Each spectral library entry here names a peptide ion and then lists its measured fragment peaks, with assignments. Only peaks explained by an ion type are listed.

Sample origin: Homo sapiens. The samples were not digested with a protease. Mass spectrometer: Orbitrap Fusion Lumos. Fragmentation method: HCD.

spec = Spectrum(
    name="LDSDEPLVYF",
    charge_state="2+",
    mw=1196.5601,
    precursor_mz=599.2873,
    mz_values=[869.4248,770.3538,657.2704,638.3575,560.2188,447.1363,431.1775,332.1089,329.1491,310.2119,263.1388,235.1440,229.1180,211.1443,201.1228,183.1490,166.0862,136.0757,120.0808],
    intensity_values=[15,17,8,5,9,5,5,5,48,16,5,7,8,16,7,8,38,100,39],
    assignment=["b8+","b7+","b6+","y5+","b5+","int DSDE","b4+","int SDE","y2+","int PLV","int VY","int VY-CO","b2+","int PL","a2+","int PL-CO","y1+","imm Y","imm F"]
)
Estimated confidence: firm

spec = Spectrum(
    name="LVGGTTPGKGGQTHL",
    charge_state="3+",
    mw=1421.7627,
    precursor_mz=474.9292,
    mz_values=[894.4792,797.4279,655.3470,612.3068,605.8130,596.8068,498.2663,447.7431,283.1769,269.1606,213.1598,185.1649,110.0714],
    intensity_values=[94,10,15,17,75,10,14,59,12,17,18,100,29],
    assignment=["y9+","y8+","y14++","y6+","y13++","y13-H2O++","y4+","y9++","int PGK","y2+","b2+","a2+","imm H"]
)
Estimated confidence: firm

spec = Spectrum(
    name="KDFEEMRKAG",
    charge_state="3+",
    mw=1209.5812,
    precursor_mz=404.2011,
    mz_values=[820.3982,691.3577,674.3310,562.3118,541.7503,484.2360,410.7014,398.5251,281.6596,227.1022,120.0808],
    intensity_values=[100,76,22,44,94,62,33,46,41,46,97],
    assignment=["y7+","y6+","y6-NH3+","y5+","y9++","y8++","y7++","precursor-NH3+++","y5++","b2-NH3+","imm F"]
)
Estimated confidence: firm

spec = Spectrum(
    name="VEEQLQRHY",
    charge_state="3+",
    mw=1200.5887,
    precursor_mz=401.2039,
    mz_values=[844.4437,716.3847,603.3005,551.7675,542.7622,487.2433,478.2411,475.2408,414.2110,319.1400,201.1234,182.0812,136.0757,110.0714],
    intensity_values=[20,50,46,27,25,17,23,21,27,15,37,50,100,46],
    assignment=["y6+","y5+","y4+","y8++","y8-H2O++","y7++","y7-H2O++","y3+","y6-NH3++","y2+","a2+","y1+","imm Y","imm H"]
)
Estimated confidence: firm

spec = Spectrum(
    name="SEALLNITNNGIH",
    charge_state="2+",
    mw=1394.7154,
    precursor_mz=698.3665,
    mz_values=[995.5292,978.5016,882.4438,865.4180,768.3994,655.3155,554.2703,401.2036,383.1923,373.2090,288.1191,217.0817,189.0869,185.1286,156.0769,110.0713],
    intensity_values=[50,15,69,27,28,57,15,29,19,16,100,54,14,10,23,15],
    assignment=["y9+","y9-NH3+","y8+","y8-NH3+","y7+","y6+","y5+","b4+","b4-H2O+","a4+","b3+","b2+","a2+","int AL","y1+","imm H"]
)
Estimated confidence: firm